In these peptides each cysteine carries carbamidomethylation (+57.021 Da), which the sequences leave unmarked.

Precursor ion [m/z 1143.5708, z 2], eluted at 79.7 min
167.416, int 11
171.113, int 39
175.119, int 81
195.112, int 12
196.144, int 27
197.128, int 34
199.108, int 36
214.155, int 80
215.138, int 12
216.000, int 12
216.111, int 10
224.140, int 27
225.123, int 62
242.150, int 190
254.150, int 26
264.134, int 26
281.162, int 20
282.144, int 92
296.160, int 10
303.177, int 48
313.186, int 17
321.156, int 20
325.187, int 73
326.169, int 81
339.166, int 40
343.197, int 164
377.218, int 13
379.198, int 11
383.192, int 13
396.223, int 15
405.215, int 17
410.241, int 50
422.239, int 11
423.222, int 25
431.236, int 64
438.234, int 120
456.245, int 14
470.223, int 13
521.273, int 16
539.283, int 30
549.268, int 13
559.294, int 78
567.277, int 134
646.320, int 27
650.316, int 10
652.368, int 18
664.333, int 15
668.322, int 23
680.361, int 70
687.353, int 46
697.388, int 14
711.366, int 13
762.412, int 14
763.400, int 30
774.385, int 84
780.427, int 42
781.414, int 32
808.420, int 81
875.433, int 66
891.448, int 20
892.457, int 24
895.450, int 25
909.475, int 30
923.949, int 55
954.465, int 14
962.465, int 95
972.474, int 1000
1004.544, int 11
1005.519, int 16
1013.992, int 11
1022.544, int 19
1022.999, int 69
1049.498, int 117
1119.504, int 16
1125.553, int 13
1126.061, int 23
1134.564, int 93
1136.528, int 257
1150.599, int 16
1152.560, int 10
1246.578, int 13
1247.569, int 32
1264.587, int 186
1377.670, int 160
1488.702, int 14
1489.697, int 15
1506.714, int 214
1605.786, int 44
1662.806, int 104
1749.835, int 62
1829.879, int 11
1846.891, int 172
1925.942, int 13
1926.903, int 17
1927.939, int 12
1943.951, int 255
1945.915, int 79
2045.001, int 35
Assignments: 175.12 (y1) | 303.18 (y2) | 431.24 (y3) | 559.29 (y4) | 687.35 (y5) | 774.39 (y6) | 875.43 (y7) | 962.47 (y8) | 1049.50 (y9) | 1136.53 (y10) | 1264.59 (y11) | 1377.67 (y12) | 1506.71 (y13) | 1605.79 (y14) | 1662.81 (y15) | 1749.84 (y16) | 1846.89 (y17) | 923.95 (y17++) | 1943.95 (y18) | 972.47 (y18++) | 2045.00 (y19) | 1023.00 (y19++) | 242.15 (b2) | 343.20 (b3) | 780.43 (b8) | 909.48 (b9) | 1022.54 (b10) | 1119.50 (y10-NH3) | 1246.58 (y11-H2O) | 1247.57 (y11-NH3) | 1488.70 (y13-H2O) | 1489.70 (y13-NH3) | 1925.94 (y18-H2O) | 1926.90 (y18-NH3) | 1013.99 (y19-H2O++) | 224.14 (b2-H2O) | 225.12 (b2-NH3) | 325.19 (b3-H2O) | 326.17 (b3-NH3) | 422.24 (b4-H2O) | 423.22 (b4-NH3) | 664.33 (b7-NH3) | 762.41 (b8-H2O) | 763.40 (b8-NH3) | 1004.54 (b10-H2O) | 1005.52 (b10-NH3) | 214.16 (a2) | 1134.56 (precursor-H2O++) | 171.11 (internal TP-CO) | 195.11 (internal PP) | 197.13 (internal LT-H2O) | 199.11 (internal TP) | 215.14 (internal LT) | 264.13 (internal PPS-H2O) | 282.14 (internal PPS) | 296.16 (internal TPP) | 339.17 (internal PPSG) | 383.19 (internal TPPS) | 438.23 (internal PPSGV) | 470.22 (internal PSGVE) | 567.28 (internal PPSGVE)
Likeliest peptide: QLTPPSGVELQSSSTSQQQQR
Confidence: confident
Mods: none
Molecular formula: C93H156N30O37
Mass error: +1.0 ppm
Intensity explained: 85%
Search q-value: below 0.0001
Protein match: Pseudouridylate synthase RPUSD4, mitochondrial (LtaPh_0102800, A0A640K7I0)
Organism: Leishmania tarentolae

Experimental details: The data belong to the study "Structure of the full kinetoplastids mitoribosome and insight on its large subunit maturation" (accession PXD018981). The study covers Leishmania tarentolae and Trypanosoma cruzi cruzi. Protease used: trypsin. Precursors were fragmented using HCD; instrument: Q Exactive.